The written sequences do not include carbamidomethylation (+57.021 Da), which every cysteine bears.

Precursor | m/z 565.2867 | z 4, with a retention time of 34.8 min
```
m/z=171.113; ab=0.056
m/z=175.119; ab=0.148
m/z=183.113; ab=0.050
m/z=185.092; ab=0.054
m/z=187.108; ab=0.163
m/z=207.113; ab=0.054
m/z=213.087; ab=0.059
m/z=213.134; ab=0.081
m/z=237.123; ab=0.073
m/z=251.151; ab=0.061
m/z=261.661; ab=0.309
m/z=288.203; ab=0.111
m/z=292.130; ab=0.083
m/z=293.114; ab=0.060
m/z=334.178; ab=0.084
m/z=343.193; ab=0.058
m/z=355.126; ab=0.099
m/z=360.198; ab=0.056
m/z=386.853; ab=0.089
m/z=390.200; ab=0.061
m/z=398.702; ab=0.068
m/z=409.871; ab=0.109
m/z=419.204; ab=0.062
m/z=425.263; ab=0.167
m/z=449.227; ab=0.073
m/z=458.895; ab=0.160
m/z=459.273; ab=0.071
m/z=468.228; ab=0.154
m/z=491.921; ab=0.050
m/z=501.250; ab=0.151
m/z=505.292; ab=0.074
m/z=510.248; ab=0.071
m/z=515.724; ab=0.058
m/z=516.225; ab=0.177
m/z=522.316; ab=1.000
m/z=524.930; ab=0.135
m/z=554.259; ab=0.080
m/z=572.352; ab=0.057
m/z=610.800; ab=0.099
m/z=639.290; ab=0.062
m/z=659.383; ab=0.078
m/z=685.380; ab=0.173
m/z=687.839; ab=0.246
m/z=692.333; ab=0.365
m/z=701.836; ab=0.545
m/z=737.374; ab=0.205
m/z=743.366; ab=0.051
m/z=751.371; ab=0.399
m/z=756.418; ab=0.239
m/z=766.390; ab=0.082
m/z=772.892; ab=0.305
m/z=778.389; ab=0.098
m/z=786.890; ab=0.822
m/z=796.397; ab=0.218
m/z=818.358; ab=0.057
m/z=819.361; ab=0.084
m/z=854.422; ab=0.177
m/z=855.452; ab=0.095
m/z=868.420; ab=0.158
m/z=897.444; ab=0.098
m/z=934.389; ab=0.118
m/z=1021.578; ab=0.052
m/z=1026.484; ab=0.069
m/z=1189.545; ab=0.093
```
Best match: SRHEEHERPPFVAYPHLR isolated at M+1
Match confidence: about even, 40%
Neutral mass: 2257.118 Da (M+1 peak)
Peak labels: y(4) 522.316 | b(13)^2 786.890 | b(11)^2 701.836 | b(12)^2 751.371 | y(4)^2 261.661 | y(6) 756.418 | y(5) 685.380 | y(3) 425.263 | b(14)^2 868.420 | b(11)^3 468.228 | b(12)^3 501.250 | y(1) 175.119 | b(13)^3 524.930 | y(2) 288.203 | b(9)^3 386.853 | int. VAY 334.178 | y(3)^2 213.134 | y(4)-NH3 505.292 | b(4) 510.248 | b(5) 639.290 | b(10)^3 419.204 | int. HL 251.151 | y(5)^2 343.193 | int. VA 171.113

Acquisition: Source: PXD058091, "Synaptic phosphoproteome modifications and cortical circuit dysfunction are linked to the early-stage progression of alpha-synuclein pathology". Organism(s): Mus musculus. The sample: strain: C57; material: sensorimotor cortex homogenate; treatment: alpha-synuclein preformed fibrils; time: 3 months post-injection; extract: phosphopeptide enrichment (PolyMAC). The proteins had been digested by trypsin. Fragmentation by HCD; spectra measured on Orbitrap Fusion Lumos.